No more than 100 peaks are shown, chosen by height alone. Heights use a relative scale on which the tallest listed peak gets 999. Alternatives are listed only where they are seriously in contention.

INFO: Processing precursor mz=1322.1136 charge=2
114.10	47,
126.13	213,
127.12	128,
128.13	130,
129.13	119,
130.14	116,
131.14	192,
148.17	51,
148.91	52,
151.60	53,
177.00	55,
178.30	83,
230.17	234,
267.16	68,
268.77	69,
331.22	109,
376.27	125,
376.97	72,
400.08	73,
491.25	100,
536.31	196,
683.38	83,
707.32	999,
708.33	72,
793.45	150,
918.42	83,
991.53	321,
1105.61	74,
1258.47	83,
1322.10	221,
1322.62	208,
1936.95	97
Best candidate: (tmt)-TC(cam)TDPNSTESSENPTGSLC(cam)K(tmt), fairly confident, 90%
Elemental formula: C100[13C]8H177N27[15N]2O43S2
Explained intensity: 67%
Protein match: Formin-binding protein 4 (Fnbp4, Q6ZQ03)
Identified fragments: 707.32 b4; 991.53 y7; 126.13 tag reporter; 536.31 y2; 131.14 tag reporter; 793.45 y5; 128.13 tag reporter; 127.12 tag reporter; 376.27 y1; 129.13 tag reporter; 130.14 tag reporter; 331.22 b1; 491.25 b2; 1936.95 y16; 918.42 b6; 708.33 b4 13C

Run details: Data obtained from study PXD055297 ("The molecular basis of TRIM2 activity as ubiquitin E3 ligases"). Species listed for the study: Homo sapiens and Mus musculus. Sample details: method: TMT isobaric labelling, high pH reversed-phase fractionation, nanoLC-MS/MS DDA; fraction: fraction 7. Digestion: trypsin. The method of fragmentation was HCD.